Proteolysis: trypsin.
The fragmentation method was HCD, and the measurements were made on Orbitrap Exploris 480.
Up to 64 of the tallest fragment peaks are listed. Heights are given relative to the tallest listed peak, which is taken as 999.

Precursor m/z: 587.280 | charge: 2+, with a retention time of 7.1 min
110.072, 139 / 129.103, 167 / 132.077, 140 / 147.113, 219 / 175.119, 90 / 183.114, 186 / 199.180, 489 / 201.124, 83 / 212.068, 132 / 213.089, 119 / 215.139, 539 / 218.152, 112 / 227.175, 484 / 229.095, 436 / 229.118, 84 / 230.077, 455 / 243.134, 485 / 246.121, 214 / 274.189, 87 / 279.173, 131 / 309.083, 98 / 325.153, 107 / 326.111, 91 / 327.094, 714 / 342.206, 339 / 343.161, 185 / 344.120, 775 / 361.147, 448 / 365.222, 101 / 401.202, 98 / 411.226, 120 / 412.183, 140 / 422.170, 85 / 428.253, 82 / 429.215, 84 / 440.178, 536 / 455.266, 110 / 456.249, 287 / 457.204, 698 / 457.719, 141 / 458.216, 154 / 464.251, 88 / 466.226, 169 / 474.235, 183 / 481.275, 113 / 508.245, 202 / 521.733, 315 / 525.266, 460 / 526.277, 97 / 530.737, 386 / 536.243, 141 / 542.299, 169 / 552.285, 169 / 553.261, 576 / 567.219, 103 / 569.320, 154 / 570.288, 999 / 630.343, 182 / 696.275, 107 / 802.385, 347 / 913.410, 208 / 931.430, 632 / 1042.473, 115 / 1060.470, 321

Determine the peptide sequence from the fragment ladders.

With m/z 587.280 and charge 2+, the precursor has a neutral mass of 1172.545 Da.

y series | from C-terminus | start H2O + H+ (19.018):
y1 147.113: +128.095 = K
y2 218.152: +71.039 = A
y3 365.222: +147.070 = F
y5 630.343: +265.121 = a gap consistent with H + Q
y7 802.385: +172.042 = a gap consistent with D + G
y8 931.430: +129.045 = E
y9 1060.470: +129.040 = E
How far from the last y ion to MH+? 113.08 = L/I

Result: LEE[172.042][265.121]FAK, incomplete where a mass is shown. Mass does not tell L from I, so L stands for either.

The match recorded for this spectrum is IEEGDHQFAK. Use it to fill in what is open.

The gap of 172.042 is GD, calculated 172.048.
The gap of 265.121 is HQ, calculated 265.117.
The whole peptide comes to 1172.546 Da, against 1172.545 measured.

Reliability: very strong
Labelled peaks: imm. H at 110.072; y1-H2O+ at 129.103; y1+ at 147.113; y2-NH3+ at 201.124; a2+ at 215.139; y2+ at 218.152; b2+ at 243.134; y3+ at 365.222; y8-H2O++ at 457.204; y8++ at 466.226; y9-H2O++ at 521.733; y9++ at 530.737; y5+ at 630.343; y7+ at 802.385; y8-H2O+ at 913.410; y8+ at 931.430; y9-H2O+ at 1042.473; y9+ at 1060.470